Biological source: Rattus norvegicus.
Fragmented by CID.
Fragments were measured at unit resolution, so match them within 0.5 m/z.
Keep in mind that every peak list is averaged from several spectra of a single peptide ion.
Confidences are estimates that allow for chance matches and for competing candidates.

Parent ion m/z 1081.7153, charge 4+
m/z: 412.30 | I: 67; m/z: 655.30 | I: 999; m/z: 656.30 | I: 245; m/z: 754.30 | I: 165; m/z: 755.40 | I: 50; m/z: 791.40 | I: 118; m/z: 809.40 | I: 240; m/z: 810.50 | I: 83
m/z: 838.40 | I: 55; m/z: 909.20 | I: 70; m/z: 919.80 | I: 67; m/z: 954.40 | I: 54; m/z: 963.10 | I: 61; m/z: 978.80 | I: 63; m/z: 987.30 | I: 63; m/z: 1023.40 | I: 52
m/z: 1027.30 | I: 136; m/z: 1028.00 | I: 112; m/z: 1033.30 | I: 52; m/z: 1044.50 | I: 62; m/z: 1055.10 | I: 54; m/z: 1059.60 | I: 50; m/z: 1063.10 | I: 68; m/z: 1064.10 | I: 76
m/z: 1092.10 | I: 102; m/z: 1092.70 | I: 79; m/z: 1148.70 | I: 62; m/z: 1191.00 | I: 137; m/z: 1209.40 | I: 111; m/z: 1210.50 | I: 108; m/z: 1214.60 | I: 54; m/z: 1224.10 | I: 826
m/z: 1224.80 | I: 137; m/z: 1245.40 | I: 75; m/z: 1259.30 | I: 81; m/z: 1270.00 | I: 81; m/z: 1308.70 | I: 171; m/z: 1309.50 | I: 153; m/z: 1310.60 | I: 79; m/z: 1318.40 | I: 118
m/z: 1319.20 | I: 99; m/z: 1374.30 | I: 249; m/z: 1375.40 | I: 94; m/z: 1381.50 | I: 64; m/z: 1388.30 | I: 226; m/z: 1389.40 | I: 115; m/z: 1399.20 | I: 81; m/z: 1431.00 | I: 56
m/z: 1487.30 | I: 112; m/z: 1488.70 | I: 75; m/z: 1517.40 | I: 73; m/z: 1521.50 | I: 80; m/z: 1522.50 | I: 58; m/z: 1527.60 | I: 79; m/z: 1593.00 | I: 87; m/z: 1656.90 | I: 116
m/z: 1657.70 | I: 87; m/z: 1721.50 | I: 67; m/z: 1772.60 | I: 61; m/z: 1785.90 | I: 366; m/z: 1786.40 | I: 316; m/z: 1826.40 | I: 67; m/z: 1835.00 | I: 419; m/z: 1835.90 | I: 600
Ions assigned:
- y6, 655.30
- b30++, 1835.00
- b29++, 1785.90
- y6 13C, 656.30
- b7, 809.40
- y7, 754.30
- b17++, 1027.30
- b7-H2O, 791.40
- b27++, 1656.90
- b18++, 1092.10
- b7 13C, 810.50
- b21++, 1270.00
- b25++, 1527.60
- b28++, 1721.50
- b30-H2O++, 1826.40
- y12-H2O, 1381.50
- b16++, 963.10
- y7 13C, 755.40
Shortlist:
1. EEKLPVLPPM(ox)EEEEEEEEPEEEEEEEEEEVPGEQPK - 90%
Mods: oxidation on M10 | Formula: C181H275N39O81S | Calculated monoisotopic mass: 4322.8319 Da | Intensity explained: 38% | Cleavages seen: 10 of 35